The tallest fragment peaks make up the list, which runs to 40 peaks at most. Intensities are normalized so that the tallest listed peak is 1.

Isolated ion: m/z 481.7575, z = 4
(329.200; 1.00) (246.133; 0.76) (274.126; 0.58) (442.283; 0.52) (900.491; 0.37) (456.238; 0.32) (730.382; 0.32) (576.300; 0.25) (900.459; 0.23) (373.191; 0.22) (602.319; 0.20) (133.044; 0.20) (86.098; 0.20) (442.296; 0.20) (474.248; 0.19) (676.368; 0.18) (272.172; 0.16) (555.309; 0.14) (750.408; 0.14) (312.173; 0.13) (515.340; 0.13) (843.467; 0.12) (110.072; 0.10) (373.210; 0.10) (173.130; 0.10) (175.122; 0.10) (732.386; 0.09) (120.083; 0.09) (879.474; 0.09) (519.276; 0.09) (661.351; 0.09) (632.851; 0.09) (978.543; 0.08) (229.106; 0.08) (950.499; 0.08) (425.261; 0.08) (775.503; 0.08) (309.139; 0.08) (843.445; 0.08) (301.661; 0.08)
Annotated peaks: 86.10 = immonium L/I | 110.07 = immonium H | 133.04 = a1 | 175.12 = y1 | 246.13 = a2 | 272.17 = y2 | 274.13 = b2 | 301.66 = y5 2+ | 312.17 = y3-NH3 | 329.20 = y3 | 373.19 = b3 | 425.26 = y4-NH3 | 442.28 = y4 | 456.24 = b4-H2O | 474.25 = b4 | 519.28 = y10 2+ | 555.31 = b5-H2O | 576.30 = y12 2+ | 602.32 = y5 | 632.85 = y13 2+ | 676.37 = y14 2+ | 730.38 = y7 | 843.45 = y8 | 900.46 = y9
Call: C(+57.02)LVTVSIGGHGLGAC(+57.02)LGPR (0.99)
Elemental formula: C81H138N26O24S2
Calculated mass: 1922.9819 Da
Precursor error: +9.9 ppm
Explained intensity: 76%
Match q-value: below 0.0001
From protein: Filamin-C (FLNC, Q14315)
Protein's organism: Homo sapiens

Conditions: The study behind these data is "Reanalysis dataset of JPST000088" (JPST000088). The material is from Homo sapiens. The protease here was trypsin. MS used: TripleTOF 5600.